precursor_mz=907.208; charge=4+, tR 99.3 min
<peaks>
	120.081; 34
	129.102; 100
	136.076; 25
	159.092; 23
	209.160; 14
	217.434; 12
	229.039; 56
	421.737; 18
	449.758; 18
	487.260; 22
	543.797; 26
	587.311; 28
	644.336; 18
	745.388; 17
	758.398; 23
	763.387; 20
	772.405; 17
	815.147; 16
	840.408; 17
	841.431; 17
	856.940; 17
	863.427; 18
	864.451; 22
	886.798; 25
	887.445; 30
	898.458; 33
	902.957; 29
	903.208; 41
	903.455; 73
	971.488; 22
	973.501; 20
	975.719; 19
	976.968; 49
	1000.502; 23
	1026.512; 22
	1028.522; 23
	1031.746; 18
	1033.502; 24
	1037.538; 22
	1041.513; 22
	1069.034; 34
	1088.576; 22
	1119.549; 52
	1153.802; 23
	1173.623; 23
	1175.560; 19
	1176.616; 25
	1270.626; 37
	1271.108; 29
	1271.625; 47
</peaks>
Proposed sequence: KVQRAVC[Carbamidomethyl]MLSNTTAIAEAWARLDHKFDLM[Oxidation]YA
Confidence in the match: 0.90
Alternatives: none
Mods: carbamidomethylation on C7 and oxidation on M29; Formula: C159H253N45O46S3; Calculated monoisotopic mass: 3624.8003 Da; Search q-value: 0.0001; Precursor neutral mass: 3624.803 Da; Order taken from the database: K1-C7, A16-A31
Assignments:
* 120.081 = imm(F)
* 136.076 = imm(Y)
* 159.092 = imm(W)
* 421.737 = b7++
* 487.260 = b8++
* 543.797 = b9++
* 587.311 = b10++
* 644.336 = b11++
* 745.388 = b13++
* 864.451 = b16-NH3++
* 902.957 = prec-NH3++++
* 903.208 = prec-NH3++++ M+1
* 903.455 = prec-NH3++++ M+2
* 973.501 = b8
* 976.968 = y16++
* 1033.502 = y17++
* 1069.034 = y18++
* 1119.549 = y19++
* 1173.623 = b10
* 1270.626 = y22++

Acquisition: The sample was prepared from Homo sapiens. Experimental condition: material: frontal cortex; clinical group: Alzheimer's disease. The digest was prepared with Lys-N. Spectra were recorded on Orbitrap Eclipse using HCD fragmentation.